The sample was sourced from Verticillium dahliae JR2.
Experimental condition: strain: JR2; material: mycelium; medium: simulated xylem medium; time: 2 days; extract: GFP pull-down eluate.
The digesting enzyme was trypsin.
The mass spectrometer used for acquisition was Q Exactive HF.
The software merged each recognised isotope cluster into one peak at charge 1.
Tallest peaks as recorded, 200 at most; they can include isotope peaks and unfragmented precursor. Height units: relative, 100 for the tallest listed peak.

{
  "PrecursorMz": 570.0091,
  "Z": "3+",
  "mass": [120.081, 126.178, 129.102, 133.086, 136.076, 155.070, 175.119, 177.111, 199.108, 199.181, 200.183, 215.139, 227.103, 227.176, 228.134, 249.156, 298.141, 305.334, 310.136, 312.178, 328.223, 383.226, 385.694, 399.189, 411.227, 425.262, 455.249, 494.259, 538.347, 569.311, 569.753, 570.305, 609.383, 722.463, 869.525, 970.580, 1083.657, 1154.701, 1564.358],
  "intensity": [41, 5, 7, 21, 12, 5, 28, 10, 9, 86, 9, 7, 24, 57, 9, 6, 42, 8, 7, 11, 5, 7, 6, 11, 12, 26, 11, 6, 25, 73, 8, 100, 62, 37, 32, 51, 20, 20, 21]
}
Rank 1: ILTPEALTFLALLHR (99%)
Modifications: none
Precursor mass error: -1.7 ppm
Bonds covered: 12 of 14
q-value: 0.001
Order not fixed by the main ion series: P4-E5
Fragment ions: {"120.08": "Imm-F", "175.12": "y1", "199.11": "int(TP)", "199.18": "a2", "200.18": "a2 iso1", "215.14": "int(LT)", "227.10": "int(PE)", "227.18": "b2", "298.14": "int(PEA)", "312.18": "y2", "328.22": "b3", "399.19": "int(TPEA)", "411.23": "int(PEAL)", "425.26": "y3", "538.35": "y4", "609.38": "y5", "722.46": "y6", "869.53": "y7", "970.58": "y8", "1083.66": "y9", "1154.70": "y10"}